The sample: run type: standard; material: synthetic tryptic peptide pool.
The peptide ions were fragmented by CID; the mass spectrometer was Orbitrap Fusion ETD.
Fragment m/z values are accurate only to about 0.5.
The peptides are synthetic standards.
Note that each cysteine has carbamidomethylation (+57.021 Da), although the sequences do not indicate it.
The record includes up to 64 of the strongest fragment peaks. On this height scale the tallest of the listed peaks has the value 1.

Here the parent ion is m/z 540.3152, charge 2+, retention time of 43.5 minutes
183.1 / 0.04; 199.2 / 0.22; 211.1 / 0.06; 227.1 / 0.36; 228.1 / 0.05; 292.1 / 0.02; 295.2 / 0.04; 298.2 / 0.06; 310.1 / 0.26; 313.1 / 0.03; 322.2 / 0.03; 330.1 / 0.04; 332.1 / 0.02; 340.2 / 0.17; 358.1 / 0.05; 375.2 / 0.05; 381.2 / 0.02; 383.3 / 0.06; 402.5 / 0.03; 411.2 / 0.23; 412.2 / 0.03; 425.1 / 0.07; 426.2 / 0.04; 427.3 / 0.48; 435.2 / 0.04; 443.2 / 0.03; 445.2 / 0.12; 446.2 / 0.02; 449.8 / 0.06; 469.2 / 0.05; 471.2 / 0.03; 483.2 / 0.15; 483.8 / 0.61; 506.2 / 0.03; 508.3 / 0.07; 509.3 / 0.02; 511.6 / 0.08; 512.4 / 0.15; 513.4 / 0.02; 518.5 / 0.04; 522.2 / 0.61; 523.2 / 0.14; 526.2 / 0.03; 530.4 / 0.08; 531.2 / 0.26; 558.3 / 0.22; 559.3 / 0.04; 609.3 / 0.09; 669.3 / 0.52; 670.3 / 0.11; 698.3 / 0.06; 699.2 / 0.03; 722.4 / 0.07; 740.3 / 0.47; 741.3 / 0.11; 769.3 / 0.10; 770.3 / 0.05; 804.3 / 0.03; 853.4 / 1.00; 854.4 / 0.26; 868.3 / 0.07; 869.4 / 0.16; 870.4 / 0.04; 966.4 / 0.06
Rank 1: IIIAFPRSY - very high
Mods: none | Elemental formula: C53H82N12O12 | Monoisotopic mass: 1078.6175 Da | Mass error: -1.5 ppm | Bond coverage: 6 of 8 | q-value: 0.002 | Order taken from the database: R7-Y9
Annotated peaks: y7 (853.4); y4 (522.2); y8^2+ (483.8); y5 (669.3); y7^2+ (427.3); y6 (740.3); b2 (227.1); y7 isotope (854.4); p-H2O^2+ (531.2); b4 (411.2); a2 (199.2); b5 (558.3); b3 (340.2); y4 isotope (523.2); y6 isotope (741.3); y5 isotope (670.3); y6-H2O (722.4); y3 (425.1); a4 (383.3); y8 (966.4); b5 isotope (559.3); b4 isotope (412.2); b3-H2O (322.2)